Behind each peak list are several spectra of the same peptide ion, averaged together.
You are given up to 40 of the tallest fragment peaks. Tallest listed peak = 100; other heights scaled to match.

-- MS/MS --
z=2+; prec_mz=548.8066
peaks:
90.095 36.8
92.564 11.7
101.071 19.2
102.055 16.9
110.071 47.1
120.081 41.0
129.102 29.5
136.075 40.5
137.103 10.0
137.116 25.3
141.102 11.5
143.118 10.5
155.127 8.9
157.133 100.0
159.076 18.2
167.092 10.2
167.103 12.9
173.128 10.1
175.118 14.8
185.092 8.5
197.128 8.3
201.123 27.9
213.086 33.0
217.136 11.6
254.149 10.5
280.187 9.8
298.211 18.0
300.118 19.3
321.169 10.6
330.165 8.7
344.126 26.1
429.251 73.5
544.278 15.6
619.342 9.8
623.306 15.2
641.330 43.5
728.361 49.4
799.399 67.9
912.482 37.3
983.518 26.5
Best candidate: IALASPDMIR(+10.01)
Confidence: 0.99
PTMs: a heavy SILAC label on R10
Molecular formula: C41[13C]6H83N9[15N]4O14S
Monoisotopic mass: 1095.5986 Da
Share of listed intensity explained: 54%
Taxon: Escherichia coli
Explained peaks: 157.133 -> a2, 159.076 -> AS internal, 185.092 -> SP internal, 213.086 -> PD internal, 298.211 -> b3, 300.118 -> SPD internal, 321.169 -> y5 2+, 344.126 -> PDM internal, 429.251 -> y3, 544.278 -> y4, 641.330 -> y5, 728.361 -> y6, 799.399 -> b8, 912.482 -> b9, 983.518 -> y9

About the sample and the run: The sample was obtained from Escherichia coli. Spectra were acquired by HCD fragmentation.